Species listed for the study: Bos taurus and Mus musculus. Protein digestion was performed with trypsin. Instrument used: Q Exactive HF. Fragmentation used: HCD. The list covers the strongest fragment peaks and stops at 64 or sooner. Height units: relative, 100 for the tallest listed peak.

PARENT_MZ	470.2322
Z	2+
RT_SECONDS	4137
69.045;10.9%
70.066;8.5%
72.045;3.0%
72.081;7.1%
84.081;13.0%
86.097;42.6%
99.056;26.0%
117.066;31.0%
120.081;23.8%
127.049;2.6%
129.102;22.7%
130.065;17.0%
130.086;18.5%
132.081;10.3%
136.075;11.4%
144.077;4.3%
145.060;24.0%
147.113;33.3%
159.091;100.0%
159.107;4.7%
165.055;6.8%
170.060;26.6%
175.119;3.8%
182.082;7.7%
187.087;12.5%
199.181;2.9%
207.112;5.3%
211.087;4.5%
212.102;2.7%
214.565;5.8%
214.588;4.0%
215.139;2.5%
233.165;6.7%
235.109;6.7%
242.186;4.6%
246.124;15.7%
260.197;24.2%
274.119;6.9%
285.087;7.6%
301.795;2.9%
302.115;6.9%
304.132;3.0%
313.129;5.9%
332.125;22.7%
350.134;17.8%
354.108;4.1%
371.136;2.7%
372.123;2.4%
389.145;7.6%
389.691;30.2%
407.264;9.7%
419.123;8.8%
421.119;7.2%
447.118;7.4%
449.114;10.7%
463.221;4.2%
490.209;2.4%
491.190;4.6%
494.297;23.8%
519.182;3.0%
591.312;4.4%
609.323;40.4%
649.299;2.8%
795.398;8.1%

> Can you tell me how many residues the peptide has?
8 amino acid residues.

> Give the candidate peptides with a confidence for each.
GSWDSFLK
Conf.: almost certain, 99%

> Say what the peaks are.
- Imm-K-NH3, 84.081
- Imm-L/I, 86.097
- a2, 117.066
- Imm-F, 120.081
- b2-H2O, 127.049
- y1-H2O, 129.102
- y1-NH3, 130.086
- b2, 145.060
- y1, 147.113
- Imm-W, 159.091
- SF-CO internal, 207.112
- SF internal, 235.109
- y2-H2O, 242.186
- SW-CO internal, 246.124
- y2, 260.197
- SW internal, 274.119
- WD internal, 302.115
- b3-H2O, 313.129
- DSF-H2O internal, 332.125
- DSF internal, 350.134
- SWD-H2O internal, 371.136
- SWD internal, 389.145
- y6-NH3 2+, 389.691
- y3, 407.264
- DSFL internal, 463.221
- y4, 494.297
- y5-H2O, 591.312
- y5, 609.323
- y6, 795.398

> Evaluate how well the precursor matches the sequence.
The calculated m/z comes out at 470.2322, for an error of +0.1 ppm.

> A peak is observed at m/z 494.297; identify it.
The ion y4 gives the peak at m/z 494.297; it corresponds to the last 4 residues (SFLK), charge 1+.

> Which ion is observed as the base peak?
At m/z 159.091 the ion is Imm-W, which denotes the immonium ion of tryptophan.

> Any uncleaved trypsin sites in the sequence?
Missed cleavages: none.